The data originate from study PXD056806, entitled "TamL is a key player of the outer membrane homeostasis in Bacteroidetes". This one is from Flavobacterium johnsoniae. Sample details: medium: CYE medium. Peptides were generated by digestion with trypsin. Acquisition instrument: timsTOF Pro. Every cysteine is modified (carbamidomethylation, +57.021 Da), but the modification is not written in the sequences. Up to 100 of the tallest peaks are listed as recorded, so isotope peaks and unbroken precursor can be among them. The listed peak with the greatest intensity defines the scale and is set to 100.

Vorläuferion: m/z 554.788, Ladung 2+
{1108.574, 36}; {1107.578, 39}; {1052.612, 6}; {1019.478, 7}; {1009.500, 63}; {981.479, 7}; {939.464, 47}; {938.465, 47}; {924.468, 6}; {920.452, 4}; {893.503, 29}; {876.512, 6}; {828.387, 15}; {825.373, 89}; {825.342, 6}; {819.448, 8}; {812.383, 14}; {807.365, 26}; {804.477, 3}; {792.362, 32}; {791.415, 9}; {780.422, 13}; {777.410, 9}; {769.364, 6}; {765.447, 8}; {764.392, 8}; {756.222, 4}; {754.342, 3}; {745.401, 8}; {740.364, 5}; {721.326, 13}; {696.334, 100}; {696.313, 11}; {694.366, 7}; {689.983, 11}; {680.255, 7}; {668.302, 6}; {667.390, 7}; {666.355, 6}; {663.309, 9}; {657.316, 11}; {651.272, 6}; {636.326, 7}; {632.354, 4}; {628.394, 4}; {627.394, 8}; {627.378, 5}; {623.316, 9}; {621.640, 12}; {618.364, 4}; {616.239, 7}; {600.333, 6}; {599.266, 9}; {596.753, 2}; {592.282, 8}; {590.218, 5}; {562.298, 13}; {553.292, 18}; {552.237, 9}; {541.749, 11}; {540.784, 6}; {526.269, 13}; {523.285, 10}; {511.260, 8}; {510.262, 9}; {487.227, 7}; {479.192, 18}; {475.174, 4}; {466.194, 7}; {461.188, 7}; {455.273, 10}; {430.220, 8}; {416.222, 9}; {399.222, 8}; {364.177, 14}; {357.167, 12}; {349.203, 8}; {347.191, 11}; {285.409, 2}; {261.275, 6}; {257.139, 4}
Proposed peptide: VAIEWYEAK
Confidence: 0.99
Runners-up: none found
Formula: C53H77N11O15
Calculated mass: 1107.5601 Da
Backbone bonds with an ion: 6 of 8
Protein match: Valine--tRNA ligase (valS, A0A1M5NIA2)
Protein's organism: Flavobacterium johnsoniae
Neutral mass: 1107.561 Da
Assignments: 347.191: y3, 510.262: y4, 696.334: y5, 825.373: y6, 938.465: y7, 1009.500: y8, 807.365: y6-H2O, 920.452: y7-H2O, 1108.574: p, 479.192: int(EWY), 939.464: y7 isotope